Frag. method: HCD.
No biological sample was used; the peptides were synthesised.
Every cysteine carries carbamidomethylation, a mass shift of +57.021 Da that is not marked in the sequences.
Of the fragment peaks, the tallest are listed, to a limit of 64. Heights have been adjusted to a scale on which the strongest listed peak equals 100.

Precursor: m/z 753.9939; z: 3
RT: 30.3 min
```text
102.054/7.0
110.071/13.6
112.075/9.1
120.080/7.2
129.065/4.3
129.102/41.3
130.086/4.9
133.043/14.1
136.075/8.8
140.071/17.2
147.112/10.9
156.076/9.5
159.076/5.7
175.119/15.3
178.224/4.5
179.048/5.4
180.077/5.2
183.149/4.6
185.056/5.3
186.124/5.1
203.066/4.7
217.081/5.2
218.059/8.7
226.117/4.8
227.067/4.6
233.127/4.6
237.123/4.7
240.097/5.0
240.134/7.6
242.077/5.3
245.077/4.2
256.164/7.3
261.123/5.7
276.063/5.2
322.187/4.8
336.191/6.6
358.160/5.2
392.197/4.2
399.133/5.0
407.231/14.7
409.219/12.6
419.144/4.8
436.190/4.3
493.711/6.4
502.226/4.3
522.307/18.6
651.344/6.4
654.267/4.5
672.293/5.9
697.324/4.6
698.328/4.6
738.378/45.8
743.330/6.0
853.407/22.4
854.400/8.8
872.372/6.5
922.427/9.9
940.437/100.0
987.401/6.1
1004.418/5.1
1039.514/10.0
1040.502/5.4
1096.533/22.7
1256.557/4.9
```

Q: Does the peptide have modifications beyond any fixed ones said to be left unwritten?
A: No, none.

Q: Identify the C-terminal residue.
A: R, that is, arginine.

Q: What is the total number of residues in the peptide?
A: Residue count: 20.

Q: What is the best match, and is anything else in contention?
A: QEKESSAEDCGVSDSELSFR (99%)

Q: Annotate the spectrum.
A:
- y1, 175.119
- y2, 322.187
- y3, 409.219
- y4, 522.307
- y5, 651.344
- y6, 738.378
- y7, 853.407
- y8, 940.437
- y9, 1039.514
- y10, 1096.533
- y11, 1256.557
- b9, 1004.418
- y3-NH3, 392.197
- y8-H2O, 922.427
- b2-H2O, 240.097
- b8-NH3, 872.372
- b8-H2O++, 436.190
- b9-H2O++, 493.711
- int SA, 159.076
- int SD-H2O, 185.056
- int SD, 203.066
- int ES, 217.081
- int CG, 218.059
- int ED-H2O, 227.067
- int ED, 245.077
- int DC, 276.063
- int SDSE, 419.144
- imm E, 102.054
- imm F, 120.080
- imm C(cam), 133.043